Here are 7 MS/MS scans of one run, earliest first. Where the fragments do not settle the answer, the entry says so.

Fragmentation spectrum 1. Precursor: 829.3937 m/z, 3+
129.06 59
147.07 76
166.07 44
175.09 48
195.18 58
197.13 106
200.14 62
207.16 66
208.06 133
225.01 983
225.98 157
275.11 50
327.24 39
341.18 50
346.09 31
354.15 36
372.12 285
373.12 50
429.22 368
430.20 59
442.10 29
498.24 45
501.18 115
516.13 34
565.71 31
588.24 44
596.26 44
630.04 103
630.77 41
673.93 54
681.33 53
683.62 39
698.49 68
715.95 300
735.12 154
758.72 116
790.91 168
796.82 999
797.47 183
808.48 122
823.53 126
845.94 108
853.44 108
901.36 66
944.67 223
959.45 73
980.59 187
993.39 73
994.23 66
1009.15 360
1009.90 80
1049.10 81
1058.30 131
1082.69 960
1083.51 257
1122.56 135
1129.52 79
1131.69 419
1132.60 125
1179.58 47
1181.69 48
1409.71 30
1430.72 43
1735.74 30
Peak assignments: 147.07 is y1 +K, 275.11 is y3 +GA, 429.22 is y5 +PG, 596.26 is y6 +S(ph), 853.44 is y9 +GSI, 993.39 is y20(2+), 1058.30 is y21(2+) +E, 1131.69 is y22(2+) +F, 225.01 is b2 +SH, 372.12 is b3 +F, 501.18 is b4 +E, 588.24 is b5 +S, 516.13 is b9(2+), 673.93 is b12(2+) +VES, 845.94 is b16(2+), 129.06 is y1-H2O, 200.14 is y2-H2O, 498.24 is y6-H3PO4, 698.49 is y8-H3PO4, 1129.52 is y13-H3PO4, 797.47 is y16-H2O(2+), 944.67 is y20-H3PO4(2+), 1009.15 is y21-H3PO4(2+), 1049.10 is y21-H2O(2+), 1082.69 is y22-H3PO4(2+), 207.16 is b2-H2O, 208.06 is b2-NH3, 354.15 is b3-H2O, 1430.72 is b13-NH3, 758.72 is b14-H2O(2+), 808.48 is b15-H2O(2+), 980.59 is b19-H3PO4(2+), 197.13 is a2, 1122.56 is y22-H2O(2+) or y12-H2O, 796.82 is precursor-H3PO4(3+), 823.53 is precursor-H2O(3+), 373.12 is b3+i, 430.20 is y5+i
Peptide: SHFESSTVRVESTSVGSIS(ph)PGGAK [fairly high, 95%]
Molecular formula: C101H165N30O41P
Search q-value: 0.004
From protein: Band 4.1-like protein 3 (Epb41l3, Q9WV92)
Residues: 786-809

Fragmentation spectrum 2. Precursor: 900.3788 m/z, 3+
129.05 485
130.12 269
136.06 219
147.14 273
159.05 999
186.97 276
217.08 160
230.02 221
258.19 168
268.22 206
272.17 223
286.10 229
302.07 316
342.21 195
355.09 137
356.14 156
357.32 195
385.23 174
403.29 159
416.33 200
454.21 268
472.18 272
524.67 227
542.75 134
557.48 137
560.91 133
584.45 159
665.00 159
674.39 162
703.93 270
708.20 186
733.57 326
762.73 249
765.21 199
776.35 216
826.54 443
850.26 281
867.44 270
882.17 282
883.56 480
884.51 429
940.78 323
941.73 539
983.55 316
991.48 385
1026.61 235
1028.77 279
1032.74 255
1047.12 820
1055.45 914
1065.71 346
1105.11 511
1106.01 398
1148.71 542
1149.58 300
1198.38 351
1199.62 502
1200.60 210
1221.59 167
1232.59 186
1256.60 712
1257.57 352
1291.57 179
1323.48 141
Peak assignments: 733.57 is y6, 703.93 is y11(2+), 883.56 is y14(2+) +DED, 940.78 is y15(2+) +D, 991.48 is y16(2+) +T, 1055.45 is y17(2+) +Q, 1105.11 is y18(2+) +V, 1148.71 is y19(2+) +S, 1256.60 is y21(2+) +DT, 186.97 is b2 +SV, 302.07 is b3 +D, 403.29 is b4 +T, 983.55 is b17(2+), 385.23 is b4-H2O, 472.18 is b5-H2O, 159.05 is imm W
Peptide: SVDTSVQTDDEDQDEWDMPSRSR via the M+1 peak [fairly high, 90%]
Molecular formula: C107H164N32O48S
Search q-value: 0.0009
From protein: Protein piccolo (Pclo, Q9QYX7)
Residues: 3396-3418

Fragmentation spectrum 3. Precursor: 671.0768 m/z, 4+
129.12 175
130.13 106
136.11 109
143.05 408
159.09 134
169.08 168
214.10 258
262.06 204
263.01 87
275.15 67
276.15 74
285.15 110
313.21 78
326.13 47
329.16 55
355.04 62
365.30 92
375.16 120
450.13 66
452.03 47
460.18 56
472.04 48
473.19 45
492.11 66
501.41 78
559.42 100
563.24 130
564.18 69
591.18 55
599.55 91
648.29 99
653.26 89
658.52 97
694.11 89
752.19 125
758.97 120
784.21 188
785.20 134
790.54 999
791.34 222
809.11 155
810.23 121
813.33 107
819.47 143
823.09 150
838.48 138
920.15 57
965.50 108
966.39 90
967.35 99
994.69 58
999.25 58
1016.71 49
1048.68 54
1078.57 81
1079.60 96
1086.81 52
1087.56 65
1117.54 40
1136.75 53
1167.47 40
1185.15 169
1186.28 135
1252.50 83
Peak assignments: 276.15 is y2 +EK, 492.11 is y4 +SE, 563.24 is y5 +A, 1252.50 is y11, 1136.75 is y19(2+), 1185.15 is y20(2+) +P, 790.54 is y20(3+), 143.05 is b2 +AA, 214.10 is b3 +A, 313.21 is b4 +V, 758.97 is b14(2+), 994.69 is b18(2+), 129.12 is y1-H2O, 285.15 is a4, 752.19 is y13(2+) or y19-H2O(3+)
Peptide: AAAVPVEFKEHHLSEVQN(deam)MASEEK [fairly high, 90%] / AAAVPVEFKEHHLSEVQ(deam)NMASEEK [very low, 5%]
Molecular formula: C116H181N31O40S
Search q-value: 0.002
From protein: Isocitrate dehydrogenase [NAD] subunit, mitochondrial (Idh3b, Q91VA7)
Residues: 72-95

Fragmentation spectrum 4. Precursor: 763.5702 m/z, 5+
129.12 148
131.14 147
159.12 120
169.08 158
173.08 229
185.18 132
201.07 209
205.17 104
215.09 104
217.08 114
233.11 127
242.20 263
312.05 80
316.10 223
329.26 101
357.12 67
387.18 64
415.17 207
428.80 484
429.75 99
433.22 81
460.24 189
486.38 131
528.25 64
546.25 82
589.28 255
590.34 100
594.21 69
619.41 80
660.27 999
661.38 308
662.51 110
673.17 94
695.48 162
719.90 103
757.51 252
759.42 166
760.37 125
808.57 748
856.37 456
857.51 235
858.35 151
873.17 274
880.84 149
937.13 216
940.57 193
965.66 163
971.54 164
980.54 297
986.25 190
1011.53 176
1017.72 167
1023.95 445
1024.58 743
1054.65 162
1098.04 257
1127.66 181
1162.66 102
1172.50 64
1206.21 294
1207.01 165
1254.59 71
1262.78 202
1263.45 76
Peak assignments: 460.24 is y4, 589.28 is y5 +E, 660.27 is y6 +A, 759.42 is y7 +V, 856.37 is y8 +P, 428.80 is y8(2+), 971.54 is y9 +D, 486.38 is y9(2+), 940.57 is y27(3+), 233.11 is b2 +MT, 433.22 is b4 +TV, 546.25 is b5 +L, 880.84 is b18(2+), 986.25 is b29(3+), 215.09 is b2-H2O, 316.10 is b3-H2O, 415.17 is b4-H2O, 528.25 is b5-H2O, 205.17 is a2, 1263.45 is a13, 1017.72 is y30(3+) or y19-H2O(2+), 590.34 is y5+i, 661.38 is y6+i, 857.51 is y8+i
Peptide: MTTVLSESSGPSNASHSSSRESHLSNGLDPVAETAIR via the M+2 peak [fairly high, 85%]
Molecular formula: C155H255N49O61S
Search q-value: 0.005
From protein: Phospholipid transfer protein C2CD2L (C2cd2l, Q80X80)
Residues: 478-514

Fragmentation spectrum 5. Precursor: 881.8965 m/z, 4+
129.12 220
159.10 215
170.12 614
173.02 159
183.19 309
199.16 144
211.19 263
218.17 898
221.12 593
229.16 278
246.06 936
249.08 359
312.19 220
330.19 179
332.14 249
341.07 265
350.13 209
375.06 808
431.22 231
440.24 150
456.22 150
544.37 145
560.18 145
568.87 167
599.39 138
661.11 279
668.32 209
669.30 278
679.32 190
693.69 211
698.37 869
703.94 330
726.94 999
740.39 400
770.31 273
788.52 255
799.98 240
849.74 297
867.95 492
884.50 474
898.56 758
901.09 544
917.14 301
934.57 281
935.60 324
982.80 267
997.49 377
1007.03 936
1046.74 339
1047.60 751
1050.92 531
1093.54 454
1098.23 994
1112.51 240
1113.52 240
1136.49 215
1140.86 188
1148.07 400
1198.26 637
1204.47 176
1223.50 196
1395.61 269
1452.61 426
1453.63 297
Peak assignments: 440.24 is y3 +HQR, 669.30 is y6 +GAT, 770.31 is y7 +T, 884.50 is y8 +N, 997.49 is y9 +L, 1112.51 is y10 +D, 1395.61 is y12 +PW, 1452.61 is y13 +G, 726.94 is y13(2+), 898.56 is y16(2+) +PFV, 599.39 is y16(3+), 1046.74 is y19(2+) +PEA, 901.09 is y25(3+), 1007.03 is y28(3+) +SET, 1093.54 is y30(3+) +EM, 246.06 is b2 +NM, 375.06 is b3 +E, 1136.49 is b10, 568.87 is b10(2+), 229.16 is b2-NH3, 218.17 is a2, 698.37 is y19(3+) or y12(2+), 159.10 is imm W, 1453.63 is y13+i
Peptide: NMEMSETPESHGTPEAPFVGPWDLNTGATHQR via the M+1 peak [high, 99%]
Molecular formula: C150H223N43O52S2
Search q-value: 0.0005

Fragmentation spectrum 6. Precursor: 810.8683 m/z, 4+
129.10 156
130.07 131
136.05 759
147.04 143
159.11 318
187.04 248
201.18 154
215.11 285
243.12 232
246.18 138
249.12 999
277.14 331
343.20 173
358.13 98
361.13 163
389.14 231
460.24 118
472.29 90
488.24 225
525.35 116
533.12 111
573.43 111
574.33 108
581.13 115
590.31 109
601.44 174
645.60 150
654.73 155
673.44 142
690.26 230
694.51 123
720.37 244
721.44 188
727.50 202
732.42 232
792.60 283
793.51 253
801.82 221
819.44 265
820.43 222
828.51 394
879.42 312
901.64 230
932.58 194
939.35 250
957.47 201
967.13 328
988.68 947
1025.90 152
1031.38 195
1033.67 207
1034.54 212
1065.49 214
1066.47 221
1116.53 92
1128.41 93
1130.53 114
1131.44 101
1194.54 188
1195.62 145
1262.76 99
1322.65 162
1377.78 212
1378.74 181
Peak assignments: 147.04 is y1 +K, 389.14 is y3 +NK, 488.24 is y4 +V, 601.44 is y5 +L, 732.42 is y6 +M, 879.42 is y7 +F, 1065.49 is y8 +W, 1194.54 is y9 +E, 1322.65 is y10 +Q, 727.50 is y11(2+) +M, 957.47 is y15(2+), 988.68 is y24(3+), 277.14 is b2 +YL, 249.12 is a2, 819.44 is b14-H2O(2+) or y13-H2O(2+), 828.51 is y13(2+) or b14(2+), 939.35 is a8 or y23(3+), 136.05 is imm Y, 159.11 is imm W, 1195.62 is y9+i
Peptide: YLM(ox)DTGRNTEEEEAMMQEWFMLVNKK via the M+1 peak [medium, 70%] / YLMDTGRNTEEEEAM(ox)MQEWFMLVNKK via the M+1 peak [very low, 15%]
From protein: EH domain-binding protein 1 (Ehbp1, Q69ZW3)
Residues: 1101-1126

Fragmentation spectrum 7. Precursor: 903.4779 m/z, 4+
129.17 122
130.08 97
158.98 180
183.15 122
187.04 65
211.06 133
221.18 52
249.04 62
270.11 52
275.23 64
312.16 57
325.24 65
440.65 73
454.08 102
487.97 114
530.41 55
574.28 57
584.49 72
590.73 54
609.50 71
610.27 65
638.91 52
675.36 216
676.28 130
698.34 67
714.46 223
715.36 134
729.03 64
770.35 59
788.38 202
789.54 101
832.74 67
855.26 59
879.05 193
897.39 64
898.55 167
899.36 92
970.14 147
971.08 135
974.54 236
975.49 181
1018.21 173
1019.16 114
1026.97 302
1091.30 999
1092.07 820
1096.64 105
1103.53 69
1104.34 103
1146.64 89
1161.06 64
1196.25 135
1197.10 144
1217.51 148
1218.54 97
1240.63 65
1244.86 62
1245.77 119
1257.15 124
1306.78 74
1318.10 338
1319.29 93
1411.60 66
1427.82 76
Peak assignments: 275.23 is y2 +KK, 574.28 is y5 +AVE, 675.36 is y6 +T, 788.38 is y7 +L, 974.54 is y8 +W, 487.97 is y8(2+), 1103.53 is y9 +E, 1217.51 is y10 +N, 609.50 is y10(2+), 1427.82 is y12 +PL, 714.46 is y12(2+), 729.03 is y18(3+), 698.34 is b6, 1096.64 is b10, 584.49 is b11(2+) +A, 855.26 is b15(2+), 970.14 is b17(2+) +ET, 1026.97 is b18(2+) +L, 1091.30 is b19(2+) +E, 1196.25 is b21(2+) +PL, 1318.10 is b23(2+) +NE, 879.05 is b23(3+), 129.17 is y1-H2O, 770.35 is y7-H2O, 158.98 is imm W, 789.54 is y7+i, 975.49 is y8+i, 1218.54 is y10+i
Peptide: NRQLEGISVVAQEFHETLEPLNEWLTAVEKK via the M+3 peak [fairly high, 90%] / NRQLEGISVVAQ(deam)EFHETLEPLNEWLTAVEKK via the M+2 peak [very low, 10%]
Molecular formula: C161H255N43O51
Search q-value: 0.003
From protein: Dystonin (Dst, Q91ZU6)
Residues: 5424-5454

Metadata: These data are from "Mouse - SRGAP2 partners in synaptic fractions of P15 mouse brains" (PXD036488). Species: Mus musculus. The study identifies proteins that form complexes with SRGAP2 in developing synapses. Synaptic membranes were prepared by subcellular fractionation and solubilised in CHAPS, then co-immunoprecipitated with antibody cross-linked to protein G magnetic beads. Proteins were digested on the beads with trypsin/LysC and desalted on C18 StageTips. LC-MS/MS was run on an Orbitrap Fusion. Experimental condition: strain: Swiss; material: brain synaptic membrane fraction; time: postnatal day 15; extract: co-immunoprecipitation, on-bead tryptic digest. The digest was prepared with trypsin. Setup: Orbitrap Fusion, HCD. Low-resolution MS/MS; allow 0.5 m/z on fragment masses.